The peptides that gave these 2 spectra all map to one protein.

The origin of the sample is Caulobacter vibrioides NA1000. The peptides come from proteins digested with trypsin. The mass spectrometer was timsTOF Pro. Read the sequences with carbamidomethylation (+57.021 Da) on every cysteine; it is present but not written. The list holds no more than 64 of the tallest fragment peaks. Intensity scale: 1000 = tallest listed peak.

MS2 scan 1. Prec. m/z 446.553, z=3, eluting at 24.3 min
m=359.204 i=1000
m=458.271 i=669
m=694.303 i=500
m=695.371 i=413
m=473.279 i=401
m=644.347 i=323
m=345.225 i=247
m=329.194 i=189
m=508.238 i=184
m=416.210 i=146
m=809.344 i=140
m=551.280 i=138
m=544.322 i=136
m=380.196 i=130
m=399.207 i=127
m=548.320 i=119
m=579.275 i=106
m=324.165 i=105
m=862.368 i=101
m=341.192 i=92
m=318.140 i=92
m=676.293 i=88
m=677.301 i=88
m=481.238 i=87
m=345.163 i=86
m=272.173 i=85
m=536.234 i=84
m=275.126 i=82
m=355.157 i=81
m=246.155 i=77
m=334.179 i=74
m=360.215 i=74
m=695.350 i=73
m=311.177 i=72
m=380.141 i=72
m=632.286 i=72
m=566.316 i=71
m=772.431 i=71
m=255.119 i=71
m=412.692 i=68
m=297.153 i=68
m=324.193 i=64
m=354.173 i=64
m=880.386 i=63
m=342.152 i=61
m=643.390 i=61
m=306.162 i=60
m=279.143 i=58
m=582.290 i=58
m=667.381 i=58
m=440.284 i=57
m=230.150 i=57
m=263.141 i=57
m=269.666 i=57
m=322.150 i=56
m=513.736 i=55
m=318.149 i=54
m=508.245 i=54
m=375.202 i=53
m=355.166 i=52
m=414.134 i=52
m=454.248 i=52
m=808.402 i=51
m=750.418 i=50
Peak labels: y2 +PR = 272.173 | y3 +S = 359.204 | y4 +V = 458.271 | y5 +W = 644.347 | y6 2+ +D = 380.196 | b4 = 416.210 | b5 +Y = 579.275 | b6 +D = 694.303 | b7 +W = 880.386 | y3-H2O = 341.192 | b3-H2O = 297.153 | b6-H2O = 676.293 | b7-H2O = 862.368 | a5 = 551.280 | int. KT = 230.150 | int. DKTY = 508.238
Call: ADKTYDWVSPR
Probability correct: 99%
Runners-up: n/a
Apparently also in the isolation window: LTHTLEVAQVAR, charge 3, m/z 446.59; its peaks: y2 = 246.155 | y3 = 345.225 | y4 = 473.279 | y5 = 544.322 | y6 = 643.390 | b6 = 695.371 | y7 = 772.431

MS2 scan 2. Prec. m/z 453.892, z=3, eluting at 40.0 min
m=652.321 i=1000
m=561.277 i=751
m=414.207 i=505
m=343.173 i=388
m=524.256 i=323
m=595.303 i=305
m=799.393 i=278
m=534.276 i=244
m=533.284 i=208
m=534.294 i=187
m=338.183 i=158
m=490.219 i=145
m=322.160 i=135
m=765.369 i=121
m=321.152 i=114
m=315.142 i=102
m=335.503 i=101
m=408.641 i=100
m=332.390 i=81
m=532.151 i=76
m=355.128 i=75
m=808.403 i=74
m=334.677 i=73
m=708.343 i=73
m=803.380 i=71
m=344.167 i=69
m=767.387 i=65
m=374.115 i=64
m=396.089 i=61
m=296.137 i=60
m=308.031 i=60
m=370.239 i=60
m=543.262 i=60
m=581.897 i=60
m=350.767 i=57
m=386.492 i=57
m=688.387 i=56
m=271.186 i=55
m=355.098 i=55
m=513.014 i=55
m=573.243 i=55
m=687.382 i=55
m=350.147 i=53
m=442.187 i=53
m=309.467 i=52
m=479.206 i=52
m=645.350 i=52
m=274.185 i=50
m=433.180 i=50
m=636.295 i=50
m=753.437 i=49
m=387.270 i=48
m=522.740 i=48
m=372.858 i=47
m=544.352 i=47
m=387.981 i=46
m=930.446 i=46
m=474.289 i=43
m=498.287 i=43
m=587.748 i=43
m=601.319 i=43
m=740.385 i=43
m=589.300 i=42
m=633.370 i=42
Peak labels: y2 +YR = 338.183 | y3 +W = 524.256 | y4 +A = 595.303 | y5 +G = 652.321 | y6 +F = 799.393 | b3 +RAD = 343.173 | b4 +A = 414.207 | b5 +F = 561.277 | b6 +F = 708.343 | b7 +G = 765.369 | y2-NH3 = 321.152 | b5-H2O = 543.262 | a5 = 533.284
Call: RADAFFGAWYR
Probability correct: 99%
Runners-up: n/a

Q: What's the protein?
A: TonB dependent receptor (CCNA_03615, A0A0H3CDK2).

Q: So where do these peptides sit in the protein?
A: RADAFFGAWYR (350-360), ADKTYDWVSPR (435-445).

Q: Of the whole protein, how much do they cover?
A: 22 of 686 amino acid residues (3%).